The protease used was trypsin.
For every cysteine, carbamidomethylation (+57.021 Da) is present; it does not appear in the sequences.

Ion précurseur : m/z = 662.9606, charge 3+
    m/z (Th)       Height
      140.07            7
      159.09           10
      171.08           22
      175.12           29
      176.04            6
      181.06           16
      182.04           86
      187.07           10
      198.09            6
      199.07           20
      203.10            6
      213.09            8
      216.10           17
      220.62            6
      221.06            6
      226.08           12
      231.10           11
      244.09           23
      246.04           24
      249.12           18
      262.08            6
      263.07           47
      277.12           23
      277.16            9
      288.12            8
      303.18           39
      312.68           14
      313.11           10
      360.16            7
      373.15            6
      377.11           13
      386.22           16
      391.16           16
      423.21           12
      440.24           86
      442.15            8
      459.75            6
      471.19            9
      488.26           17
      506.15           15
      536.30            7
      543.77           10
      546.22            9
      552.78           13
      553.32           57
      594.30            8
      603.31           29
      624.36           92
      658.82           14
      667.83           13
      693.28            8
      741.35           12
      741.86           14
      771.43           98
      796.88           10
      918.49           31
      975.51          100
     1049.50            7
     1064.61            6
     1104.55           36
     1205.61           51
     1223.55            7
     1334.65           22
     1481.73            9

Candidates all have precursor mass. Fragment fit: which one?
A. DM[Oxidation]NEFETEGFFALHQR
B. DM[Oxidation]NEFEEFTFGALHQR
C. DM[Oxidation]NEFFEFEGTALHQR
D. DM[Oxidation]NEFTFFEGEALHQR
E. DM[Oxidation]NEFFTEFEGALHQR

Answer: A

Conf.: 99%
Peak labels:
ion	m/z
y8	975.51
y6	771.43
y5	624.36
y3	440.24
y4	553.32
y10	1205.61
b2	263.07
y2	303.18
y9	1104.55
y7	918.49
y1	175.12
y10(2+)	603.31
int EF	277.12
int NE	244.09
y11	1334.65
b2-CH4SO	199.07
int EF-CO	249.12
int NE-CO	216.10
y8(2+)	488.26
int NEF	391.16
y6(2+)	386.22
b4	506.15
y5(2+)	312.68
y11-H2O(2+)	658.82
y11(2+)	667.83
b3	377.11
y9(2+)	552.78
y3-NH3	423.21
int NE-H2O	226.08
int ET	231.10
y9-H2O(2+)	543.77
b3-CH4SO	313.11
int EG	187.07
y13-H2O(2+)	796.88
y4(2+)	277.16
y12	1481.73
int ET-H2O	213.09
b4-CH4SO	442.15
y10-H2O(2+)	594.30
int TEG	288.12
y4-NH3	536.30
int NEF-H2O	373.15
y3(2+)	220.62
int M[Oxidation]N	262.08
int ET-CO	203.10
y7(2+)	459.75